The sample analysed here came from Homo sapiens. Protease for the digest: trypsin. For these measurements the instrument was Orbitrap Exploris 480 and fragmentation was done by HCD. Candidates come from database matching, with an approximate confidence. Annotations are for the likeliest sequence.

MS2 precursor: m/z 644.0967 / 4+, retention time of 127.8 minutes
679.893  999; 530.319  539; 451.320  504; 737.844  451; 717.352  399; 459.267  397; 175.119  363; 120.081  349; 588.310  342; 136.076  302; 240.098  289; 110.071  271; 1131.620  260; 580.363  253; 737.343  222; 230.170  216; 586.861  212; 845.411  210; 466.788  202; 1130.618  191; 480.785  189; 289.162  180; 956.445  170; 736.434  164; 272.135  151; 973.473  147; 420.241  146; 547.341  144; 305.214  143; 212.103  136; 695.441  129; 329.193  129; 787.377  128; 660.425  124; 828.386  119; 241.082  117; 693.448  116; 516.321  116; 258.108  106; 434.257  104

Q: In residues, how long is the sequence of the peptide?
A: The peptide has 20 residues.

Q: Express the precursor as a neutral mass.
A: First m/z − 1.00728, then × 4: 2572.358 Da.

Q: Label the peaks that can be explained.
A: 175.12 -> y1 +R, 289.16 -> y2 +N, 459.27 -> y4 +GI, 588.31 -> y5 +E, 717.35 -> y6 +E, 845.41 -> y7 +Q, 973.47 -> y8 +Q, 480.79 -> b6(2+), 530.32 -> b7(2+) +V, 586.86 -> b8(2+) +L, 679.89 -> b10(2+) +DA, 736.43 -> b11(2+) +L, 272.14 -> y2-NH3, 828.39 -> y7-NH3, 956.45 -> y8-NH3, 240.10 -> int. EQ-H2O, 258.11 -> int. EQ, 305.21 -> cleaved tag

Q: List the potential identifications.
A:
  [+304.2071]-RTPMGIVLDALEQQEEGINR | secure